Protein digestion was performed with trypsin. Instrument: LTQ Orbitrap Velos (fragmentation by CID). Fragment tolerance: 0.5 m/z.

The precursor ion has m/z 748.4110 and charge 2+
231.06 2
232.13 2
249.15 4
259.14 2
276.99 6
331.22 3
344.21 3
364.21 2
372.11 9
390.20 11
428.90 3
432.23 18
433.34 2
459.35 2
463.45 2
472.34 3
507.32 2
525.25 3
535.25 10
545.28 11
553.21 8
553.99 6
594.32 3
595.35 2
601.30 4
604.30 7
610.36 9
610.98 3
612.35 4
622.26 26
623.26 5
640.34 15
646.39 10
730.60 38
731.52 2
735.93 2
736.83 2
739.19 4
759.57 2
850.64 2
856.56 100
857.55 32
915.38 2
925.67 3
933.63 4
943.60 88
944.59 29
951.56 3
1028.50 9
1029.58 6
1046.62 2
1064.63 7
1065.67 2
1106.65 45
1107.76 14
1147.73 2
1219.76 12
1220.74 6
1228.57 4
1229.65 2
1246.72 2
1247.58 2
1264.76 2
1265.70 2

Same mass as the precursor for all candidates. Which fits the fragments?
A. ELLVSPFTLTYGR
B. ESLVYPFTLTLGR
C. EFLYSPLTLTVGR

C = EFLYSPLTLTVGR.

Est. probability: 0.99
Peak assignments: {"232.13": "y2", "249.15": "a2", "259.14": "b2-H2O", "276.99": "b2", "331.22": "y3", "372.11": "b3-H2O", "390.20": "b3", "428.90": "y8 2+", "432.23": "y4", "433.34": "y4 isotope", "472.34": "y9 2+", "525.25": "a4", "535.25": "b4-H2O", "545.28": "y5", "553.21": "b4", "610.36": "y11 2+", "612.35": "a5", "622.26": "b5-H2O", "640.34": "b5", "646.39": "y6", "759.57": "y7", "856.56": "y8", "857.55": "y8 isotope", "925.67": "y9-H2O", "933.63": "b8-H2O", "943.60": "y9", "944.59": "y9 isotope", "951.56": "b8", "1046.62": "b9-H2O", "1064.63": "b9", "1065.67": "b9 isotope", "1106.65": "y10", "1107.76": "y10 isotope", "1147.73": "b10-H2O", "1219.76": "y11", "1220.74": "y11 isotope", "1246.72": "b11-H2O", "1247.58": "b11-H2O isotope", "1264.76": "b11", "1265.70": "b11 isotope"}